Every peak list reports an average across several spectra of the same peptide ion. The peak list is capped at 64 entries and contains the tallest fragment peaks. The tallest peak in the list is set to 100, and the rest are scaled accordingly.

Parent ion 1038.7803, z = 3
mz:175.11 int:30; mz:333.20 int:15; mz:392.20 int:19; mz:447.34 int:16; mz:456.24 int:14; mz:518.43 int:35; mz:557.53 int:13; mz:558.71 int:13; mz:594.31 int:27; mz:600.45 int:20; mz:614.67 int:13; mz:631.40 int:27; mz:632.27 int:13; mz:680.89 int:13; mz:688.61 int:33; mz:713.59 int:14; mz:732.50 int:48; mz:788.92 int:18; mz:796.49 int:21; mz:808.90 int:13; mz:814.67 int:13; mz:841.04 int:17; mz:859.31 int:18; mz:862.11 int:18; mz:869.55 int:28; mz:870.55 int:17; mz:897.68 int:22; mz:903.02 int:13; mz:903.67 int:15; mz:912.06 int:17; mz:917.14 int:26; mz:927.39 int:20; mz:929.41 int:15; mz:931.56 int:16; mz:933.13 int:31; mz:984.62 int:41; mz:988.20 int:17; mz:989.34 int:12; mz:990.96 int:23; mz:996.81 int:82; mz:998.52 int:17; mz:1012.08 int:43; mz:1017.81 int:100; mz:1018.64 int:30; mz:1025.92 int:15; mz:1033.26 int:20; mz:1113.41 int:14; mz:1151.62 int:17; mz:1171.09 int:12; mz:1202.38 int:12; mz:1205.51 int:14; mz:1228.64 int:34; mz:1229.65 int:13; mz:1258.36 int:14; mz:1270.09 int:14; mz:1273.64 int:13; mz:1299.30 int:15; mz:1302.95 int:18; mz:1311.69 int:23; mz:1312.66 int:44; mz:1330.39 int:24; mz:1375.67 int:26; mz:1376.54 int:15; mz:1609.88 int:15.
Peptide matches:
1. (ac)-M(ox)EHGSLTDSTSSTFSIM(ox)DEDHTLANSAR | 99%
Elemental formula: C125H196N36O53S2
Theoretical neutral mass: 3113.3190 Da
Cleavages seen: 16 of 27
Interpreted peaks: 175.11 y1; 333.20 y3; 447.34 y4; 456.24 b3; 518.43 y5; 557.53 y10^2; 631.40 y6; 632.27 y6+i; 688.61 y12^2; 732.50 y7; 796.49 b7-H2O; 862.11 y15^2; 869.55 y8; 903.67 y16-H2O^2; 929.41 b8; 933.13 y26^3; 984.62 y9; 998.52 b9-H2O; 1033.26 precursor-H2O^3; 1228.64 y11; 1229.65 y11+i; 1258.36 y23^2; 1273.64 b12-H2O; 1299.30 b23^2; 1330.39 y25^2; 1375.67 y12; 1376.54 y12+i

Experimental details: Origin (species): Zea mays. Ion dissociation was performed by HCD. Fragment tolerance: 0.5 m/z.